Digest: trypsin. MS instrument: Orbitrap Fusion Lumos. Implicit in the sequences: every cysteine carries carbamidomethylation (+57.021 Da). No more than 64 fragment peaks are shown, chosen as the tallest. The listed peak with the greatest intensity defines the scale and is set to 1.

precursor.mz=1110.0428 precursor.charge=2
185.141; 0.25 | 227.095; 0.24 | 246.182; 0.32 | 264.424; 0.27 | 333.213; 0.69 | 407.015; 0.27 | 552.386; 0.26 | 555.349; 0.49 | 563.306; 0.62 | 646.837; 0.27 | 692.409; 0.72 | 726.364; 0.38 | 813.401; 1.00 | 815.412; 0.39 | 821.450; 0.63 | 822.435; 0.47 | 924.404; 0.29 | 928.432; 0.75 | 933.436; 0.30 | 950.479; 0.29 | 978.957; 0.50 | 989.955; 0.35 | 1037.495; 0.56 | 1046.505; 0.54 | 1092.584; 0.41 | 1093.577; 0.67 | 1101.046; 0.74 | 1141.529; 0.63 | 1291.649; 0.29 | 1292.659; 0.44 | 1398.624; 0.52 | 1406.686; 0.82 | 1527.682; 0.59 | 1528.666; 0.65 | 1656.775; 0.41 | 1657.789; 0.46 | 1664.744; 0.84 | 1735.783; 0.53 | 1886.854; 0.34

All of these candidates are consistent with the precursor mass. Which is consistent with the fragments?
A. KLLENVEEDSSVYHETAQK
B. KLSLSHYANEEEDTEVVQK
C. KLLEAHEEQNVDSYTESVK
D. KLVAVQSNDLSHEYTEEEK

Answer: C

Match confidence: confident
Peak annotations:
  246.182 y2
  333.213 y3
  555.349 b5
  563.306 y5
  692.409 b6
  726.364 y6
  813.401 y7
  821.450 b7
  924.404 y16-NH3²⁺
  928.432 y8
  950.479 b8
  978.957 b17-NH3²⁺
  1037.495 y18-NH3²⁺
  1101.046 precursor-H2O²⁺
  1141.529 y10
  1291.649 b11
  1292.659 b11 isotope
  1398.624 y12
  1406.686 b12
  1527.682 y13
  1656.775 b14
  1657.789 b14 isotope
  1664.744 y14
  1735.783 y15
  1886.854 b16